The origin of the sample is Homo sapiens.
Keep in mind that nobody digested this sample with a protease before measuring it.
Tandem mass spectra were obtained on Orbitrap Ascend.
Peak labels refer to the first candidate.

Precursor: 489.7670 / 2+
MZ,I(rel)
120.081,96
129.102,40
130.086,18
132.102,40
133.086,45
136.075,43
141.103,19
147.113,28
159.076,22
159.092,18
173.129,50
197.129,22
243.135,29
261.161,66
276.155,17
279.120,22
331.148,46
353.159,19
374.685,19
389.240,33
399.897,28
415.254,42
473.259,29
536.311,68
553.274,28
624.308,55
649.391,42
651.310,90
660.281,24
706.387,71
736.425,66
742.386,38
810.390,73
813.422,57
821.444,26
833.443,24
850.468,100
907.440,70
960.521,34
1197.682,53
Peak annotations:
120.081 → imm. F
129.102 → y_1-H2O
130.086 → y_1-NH3
147.113 → y_1
276.155 → y_2
389.240 → y_3
536.311 → y_4
649.391 → y_5
736.425 → y_6
833.443 → y_7-NH3
850.468 → y_7
ID: GANSLFLEK
Est. probability: 99%
Other possibilities: n/a
Elemental formula: C44H71N11O14
Theoretical neutral mass: 977.5182 Da
Backbone bonds with an ion: 7 of 8
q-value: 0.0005
Taxon: Homo sapiens
Precursor neutral mass: 977.519 Da
Residues whose order the peaks leave open: G1-A2